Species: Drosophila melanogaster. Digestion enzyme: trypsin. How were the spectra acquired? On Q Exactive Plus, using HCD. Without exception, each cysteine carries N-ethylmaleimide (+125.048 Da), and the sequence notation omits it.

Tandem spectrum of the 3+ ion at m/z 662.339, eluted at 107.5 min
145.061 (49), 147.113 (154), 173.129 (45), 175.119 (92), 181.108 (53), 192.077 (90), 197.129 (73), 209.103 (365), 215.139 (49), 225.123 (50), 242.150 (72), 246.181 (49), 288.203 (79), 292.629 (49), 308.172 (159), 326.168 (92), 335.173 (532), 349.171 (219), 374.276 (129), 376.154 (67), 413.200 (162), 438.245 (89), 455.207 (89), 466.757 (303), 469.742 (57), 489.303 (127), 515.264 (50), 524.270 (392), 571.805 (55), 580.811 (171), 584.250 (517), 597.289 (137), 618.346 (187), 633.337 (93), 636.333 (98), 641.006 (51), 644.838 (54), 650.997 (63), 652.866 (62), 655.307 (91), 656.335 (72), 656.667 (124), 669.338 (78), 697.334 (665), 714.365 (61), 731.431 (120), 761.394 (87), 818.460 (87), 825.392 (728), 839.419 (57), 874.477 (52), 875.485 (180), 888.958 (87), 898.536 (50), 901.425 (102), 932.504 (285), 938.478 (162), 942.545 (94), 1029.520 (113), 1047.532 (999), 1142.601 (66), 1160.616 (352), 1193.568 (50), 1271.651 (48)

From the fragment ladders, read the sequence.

Neutral precursor mass: 1983.995 Da, from m/z 662.339 at charge 3+.

From a start of water plus a proton (19.018), the y ions read from the C-terminal end:
y1 147.113: +128.095 = K
y2 246.181: +99.068 = V
y3 374.276: +128.095 = K
y4 489.303: +115.027 = D
y5 618.346: +129.043 = E
y6 731.431: +113.085 = L/I
y7 818.460: +87.029 = S
y8 875.485: +57.025 = G
y9 932.504: +57.019 = G
y10 1047.532: +115.028 = tentatively D
y11 1160.616: +113.084 = L/I
Spacing between the final y ion and MH+: 824.39 = unidentified residues

From a start of one proton (1.007), the b ions read from the N-terminal end:
b2 209.103: +208.096 = possibly A + H (order not shown)
b3 308.172: +99.069 = V
b4 455.207: +147.035 = M(+15.99)
b5 584.250: +129.043 = E
b6 697.334: +113.084 = L/I
b7 825.392: +128.058 = Q
b8 938.478: +113.086 = L/I

Putting the steps together: <gap 208.096>VM[Oxidation]ELQL<gap 115.028>GGSLEDKVK. This is not a full sequence. Read L as L or I.

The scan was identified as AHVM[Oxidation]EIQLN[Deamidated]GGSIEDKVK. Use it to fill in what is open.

208.096 Da is AH, whose residues add up to 208.096.
115.028 Da is N[Deamidated], whose residues add up to 115.027.
Calculated mass 1983.994 Da; observed 1983.995 Da.

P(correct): 0.99
Fragment annotation:
- 145.061: internal GS
- 147.113: y1
- 181.108: a2
- 209.103: b2
- 242.150: internal IQ
- 246.181: y2
- 292.629: b5++
- 308.172: b3
- 349.171: b6++
- 374.276: y3
- 376.154: internal VM[Oxidation]E
- 413.200: b7++
- 438.245: y8++
- 455.207: b4
- 466.757: y9++
- 469.742: b8++
- 489.303: y4
- 515.264: y10-H2O++
- 524.270: y10++
- 571.805: y11-H2O++
- 580.811: y11++
- 584.250: b5
- 618.346: y5
- 633.337: b6-CH4SO
- 636.333: y12-NH3++
- 641.006: p-CH4SO+++
- 644.838: y12++
- 656.335: p-H2O+++
- 656.667: p-NH3+++
- 669.338: a6
- 697.334: b6
- 731.431: y6
- 761.394: b7-CH4SO
- 818.460: y7
- 825.392: b7
- 839.419: y15++
- 874.477: b8-CH4SO
- 875.485: y8
- 888.958: y16++
- 932.504: y9
- 938.478: b8
- 1029.520: y10-H2O
- 1047.532: y10
- 1142.601: y11-H2O
- 1160.616: y11
- 1271.651: y12-NH3